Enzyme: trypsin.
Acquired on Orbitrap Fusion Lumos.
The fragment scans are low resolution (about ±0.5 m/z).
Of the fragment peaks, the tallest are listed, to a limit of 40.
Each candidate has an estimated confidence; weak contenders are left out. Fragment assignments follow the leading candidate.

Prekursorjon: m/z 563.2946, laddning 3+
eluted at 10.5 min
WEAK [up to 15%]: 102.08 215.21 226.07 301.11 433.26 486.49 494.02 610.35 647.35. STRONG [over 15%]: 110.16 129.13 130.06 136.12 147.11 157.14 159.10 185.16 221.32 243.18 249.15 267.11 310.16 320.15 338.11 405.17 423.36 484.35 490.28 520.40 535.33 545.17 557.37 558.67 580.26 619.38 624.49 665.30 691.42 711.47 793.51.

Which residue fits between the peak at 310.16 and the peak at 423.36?
A gap of 113.20 fits leucine or isoleucine (L/I), residue mass 113.08.

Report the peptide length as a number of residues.
13 residues long.

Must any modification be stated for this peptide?
The answer is no.

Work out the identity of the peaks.
y1 +K (147.11) | y2 +Y (310.16) | y3 +I (423.36) | y5 +EL (665.30) | y6 +K (793.51) | y7++ +W (490.28) | y9++ +EE (619.38) | y11++ +AI (711.47) | y12+++ +H (520.40) | b2 +EH (267.11) | b3 +A (338.11) | b4++ +I (226.07) | b5 +E (580.26) | y1-H2O (129.13) | y3-H2O (405.17) | y5-H2O (647.35) | y9-H2O++ (610.35) | b3-H2O (320.15) | b4-H2O (433.26) | b10-H2O++ (624.49) | a1 (102.08) | p-H2O+++ (557.37) | imm H (110.16) | imm Y (136.12) | imm W (159.10)

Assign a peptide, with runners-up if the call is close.
EHAIEEWKELIYK
How sure: 99%

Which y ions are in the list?
y1, y2, y3, y5, y6, y7, y9, y11 and y12.

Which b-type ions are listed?
b2, b3, b4 and b5.

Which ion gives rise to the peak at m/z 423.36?
m/z 423.36 corresponds to y3, i.e. the last 3 residues (IYK), charge 1+.

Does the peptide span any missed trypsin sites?
1, located after K8.